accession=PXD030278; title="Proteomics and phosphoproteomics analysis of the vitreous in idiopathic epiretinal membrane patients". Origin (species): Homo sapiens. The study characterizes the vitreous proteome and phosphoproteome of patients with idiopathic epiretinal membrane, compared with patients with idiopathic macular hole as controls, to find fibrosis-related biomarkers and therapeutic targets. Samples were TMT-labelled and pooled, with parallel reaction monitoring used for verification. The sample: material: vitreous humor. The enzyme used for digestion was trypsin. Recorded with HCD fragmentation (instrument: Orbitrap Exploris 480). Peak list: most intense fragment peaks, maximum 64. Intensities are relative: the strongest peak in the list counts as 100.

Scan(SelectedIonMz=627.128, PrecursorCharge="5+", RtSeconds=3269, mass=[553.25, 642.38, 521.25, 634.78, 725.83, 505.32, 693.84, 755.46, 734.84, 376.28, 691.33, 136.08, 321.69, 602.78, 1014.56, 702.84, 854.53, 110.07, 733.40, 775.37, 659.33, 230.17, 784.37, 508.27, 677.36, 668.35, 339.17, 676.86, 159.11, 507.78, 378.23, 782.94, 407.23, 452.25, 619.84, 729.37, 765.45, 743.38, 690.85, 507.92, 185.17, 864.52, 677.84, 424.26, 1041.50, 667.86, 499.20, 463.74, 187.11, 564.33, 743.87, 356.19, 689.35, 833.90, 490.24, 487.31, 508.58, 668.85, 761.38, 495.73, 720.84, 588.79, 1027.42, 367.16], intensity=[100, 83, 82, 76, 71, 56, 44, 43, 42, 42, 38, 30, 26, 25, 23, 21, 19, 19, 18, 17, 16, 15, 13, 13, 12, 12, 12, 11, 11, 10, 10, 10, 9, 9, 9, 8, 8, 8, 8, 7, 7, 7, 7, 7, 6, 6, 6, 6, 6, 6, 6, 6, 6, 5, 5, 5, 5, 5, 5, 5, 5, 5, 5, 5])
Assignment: (+229.16)-RM(+15.99)PC(+57.02)AEDYLSVVLNQ(-17.03)LC(+57.02)VLHEK(+229.16) (confidence 40%); or (+229.16)-RM(+15.99)PC(+57.02)AEDYLSVVLN(-17.03)QLC(+57.02)VLHEK(+229.16) (confidence 25%); or (+229.16)-RMP(+15.99)C(+57.02)AEDYLSVVLNQ(-17.03)LC(+57.02)VLHEK(+229.16) (confidence 10%); or another sequence or form (confidence 25%)
Neutral mass: 3130.604 Da
Annotation for the first candidate: 110.07 imm H; 136.08 imm Y; 159.11 int. SV-CO; 187.11 int. SV; 230.17 tag ion; 321.69 y3^2; 339.17 int. LNQ(-17.03); 376.28 y1; 378.23 y4^2; 452.25 int. LNQ(-17.03)L; 495.73 b6^2; 499.20 int. NQ(-17.03)LC(+57.02); 505.32 y2; 507.78 y6^2; 553.25 b7^2; 564.33 y7^2; 619.84 y8^2; 634.78 b8^2; 642.38 y3; 667.86 y9-H2O^2; 668.35 y9-NH3^2; 676.86 y9^2; 677.36 y9^2 iso1; 691.33 b9^2; 725.83 b10-H2O^2; 733.40 y10^2; 734.84 b10^2; 755.46 y4; 775.37 b11-H2O^2; 782.94 y11^2; 784.37 b11^2; 833.90 b12^2; 854.53 y5; 1014.56 y6; 1041.50 b7-CH4SO